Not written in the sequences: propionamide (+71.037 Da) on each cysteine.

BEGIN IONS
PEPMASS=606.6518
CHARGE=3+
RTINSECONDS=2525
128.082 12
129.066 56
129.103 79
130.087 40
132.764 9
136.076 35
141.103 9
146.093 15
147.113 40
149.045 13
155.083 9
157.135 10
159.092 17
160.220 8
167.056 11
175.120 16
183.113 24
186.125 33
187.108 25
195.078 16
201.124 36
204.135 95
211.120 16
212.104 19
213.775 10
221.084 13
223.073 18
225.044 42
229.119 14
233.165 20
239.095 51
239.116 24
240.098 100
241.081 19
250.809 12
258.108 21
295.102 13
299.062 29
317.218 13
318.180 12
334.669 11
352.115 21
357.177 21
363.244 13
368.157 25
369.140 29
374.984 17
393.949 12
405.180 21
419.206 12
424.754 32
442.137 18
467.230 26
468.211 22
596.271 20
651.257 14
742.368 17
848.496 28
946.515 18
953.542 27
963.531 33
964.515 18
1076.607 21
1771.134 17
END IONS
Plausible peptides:
1) QQEVEQLDFRDLLGK (fairly confident)
Mass error: +0.9 ppm; Matched intensity: 49%; Backbone bonds with an ion: 6 of 14; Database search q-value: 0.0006; Protein: Myosin light chain kinase, smooth muscle (MYLK, Q15746); Residues the ladder does not order: Q1-Q6, F9-L12
Ions assigned: 129.10 (y1-H2O), 130.09 (y1-NH3), 147.11 (y1), 186.13 (y2-H2O), 187.11 (y2-NH3), 204.14 (y2), 239.12 (b2-H2O), 240.10 (b2-NH3), 317.22 (y3), 357.18 (QEV internal), 368.16 (b3-H2O), 369.14 (b3-NH3), 419.21 (DFR internal), 424.75 (y7++), 467.23 (b4-H2O), 468.21 (b4-NH3), 596.27 (b5-H2O), 742.37 (b12-H2O++), 848.50 (y7), 946.52 (y8-NH3), 963.53 (y8), 1076.61 (y9)

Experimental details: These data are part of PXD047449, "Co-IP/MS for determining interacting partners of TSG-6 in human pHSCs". Source species: Homo sapiens. Experimental condition: material: primary hepatic stellate cells; treatment: vehicle (PBS); time: 1 h; extract: anti-His tag co-immunoprecipitation. The proteins had been digested by trypsin. Spectra were acquired by HCD fragmentation; the instrument was Orbitrap Fusion.